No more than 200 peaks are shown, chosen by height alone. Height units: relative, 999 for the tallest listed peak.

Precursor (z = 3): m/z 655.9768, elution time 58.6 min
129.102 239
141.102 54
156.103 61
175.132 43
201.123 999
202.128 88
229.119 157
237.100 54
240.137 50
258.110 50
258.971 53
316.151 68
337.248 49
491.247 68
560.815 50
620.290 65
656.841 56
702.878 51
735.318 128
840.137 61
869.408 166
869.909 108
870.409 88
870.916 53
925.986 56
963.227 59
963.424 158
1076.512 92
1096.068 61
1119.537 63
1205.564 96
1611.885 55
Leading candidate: DISSTEKEIDLDETNEK (0.99)
Mods: none
Theoretical neutral mass: 1964.9062 Da
Explained intensity: 74%
Protein: Titin homolog (LOC113500926, A0A7E5WB68)
Taxon: Trichoplusia ni
Precursor neutral mass: 1964.909 Da
Residues the ladder does not order: D1-I2, S4-K7, D10-L11, T14-K17
Interpreted peaks:
y4: 491.247
y5 +E: 620.290
y6 +D: 735.318
y8 +DL: 963.424
y9 +I: 1076.512
y10 +E: 1205.564
y15 2+: 869.408
b2 +DI: 229.119
b3 +S: 316.151
y1-H2O: 129.102
a2: 201.123
a2 M+1: 202.128
y15 2+ M+1: 869.909
y15 2+ M+2: 870.409
y15 2+ M+3: 870.916

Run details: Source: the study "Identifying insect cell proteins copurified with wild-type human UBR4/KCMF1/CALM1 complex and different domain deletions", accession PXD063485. The origin of the sample is Trichoplusia ni. Conditions of this sample: strain: High Five cells; material: purified recombinant human UBR4/KCMF1/CALM1 complex with copurified insect proteins; extract: HisTrap affinity and size-exclusion purification. The proteins had been digested by Asp-N. Setup: Orbitrap Exploris 480, HCD.